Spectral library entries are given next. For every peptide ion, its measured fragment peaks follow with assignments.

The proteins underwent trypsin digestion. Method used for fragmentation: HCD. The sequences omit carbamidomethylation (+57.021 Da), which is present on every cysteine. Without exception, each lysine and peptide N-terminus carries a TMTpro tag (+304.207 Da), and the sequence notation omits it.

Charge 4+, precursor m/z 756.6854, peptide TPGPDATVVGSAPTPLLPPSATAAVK
120.080 9
152.056 9
157.096 7 VG internal
183.148 9 PL-CO internal
199.107 10 PT internal
211.143 14 PL internal
230.169 11
279.132 6
305.212 14 tag ion
323.222 7
324.226 15 PLL internal
335.169 7
367.160 7 PGPD internal
374.233 8
381.246 7
386.710 9
388.286 15
406.260 40 b1+
409.242 16 PTPL internal
418.297 10
422.227 24
436.305 14
450.315 7
451.317 100 y1+
454.226 10 PPSAT internal
459.234 7
463.746 63
472.751 30
504.315 6
513.280 67
521.232 27
522.285 9
522.325 17 PTPLL internal
525.264 8 PPSATA internal
539.242 6 PGPDAT internal
546.356 7
548.369 12
550.386 38 y2+
560.333 11 b3+
564.400 12
571.819 14
573.343 81 y9++
580.360 10
596.300 13
621.422 26 y3+
692.456 9 y4+
707.404 9
707.896 9
714.442 8
724.020 8
724.083 12
724.431 9
733.467 8
734.953 9 y12++
772.416 7 b5+
793.508 7 y5+
843.450 8 b6+
926.486 26 b7-H2O+
944.492 18 b7+
989.557 6
1043.561 18 b8+
1048.627 9 y8+
1145.678 75 y9+
1357.718 14 b12+
Estimated confidence: very high

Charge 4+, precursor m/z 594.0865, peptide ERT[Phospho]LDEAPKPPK
230.169 8
239.093 9
240.093 4
272.170 7
285.008 9
295.681 4 b2++
299.060 6
305.212 5 tag ion
323.214 6 y3++
337.199 13 b3-H3PO4++
355.067 39
356.068 50
374.079 3
386.188 11 b3++
388.286 4
393.741 7 b4-H3PO4++
434.254 3 b1+
451.254 10 b5-H3PO4++
451.317 12 y1+
460.259 6
461.302 4
500.242 23 b5++
515.775 4 b6-H3PO4++
530.359 5 y2-H2O+
544.315 5
548.370 12 y2+
551.294 4 b7-H3PO4++
564.763 12 b6++
565.090 4
565.340 5
569.342 13
569.592 100 precursor-H3PO4++++
569.843 92 precursor-H3PO4++++ isotope
574.094 36
574.345 26
576.329 4
576.974 8 b9+++
587.891 27 y5++
589.583 9 precursor-H2O++++
589.835 8 precursor-NH3++++
600.282 11 b7++
623.409 10 y6++
633.349 9
645.422 35 y3+
678.924 6 y7-H2O++
682.733 3
687.930 17 y7++
701.408 5
705.408 4
705.743 10
706.746 19
707.080 29
712.748 5
734.400 6
738.067 5
738.404 10
739.404 18
745.443 3 y8++
745.945 4 y8++ isotope
801.983 8 y9++
815.969 4 b9-H3PO4++
981.051 5
983.058 5
984.058 7
Estimated confidence: very high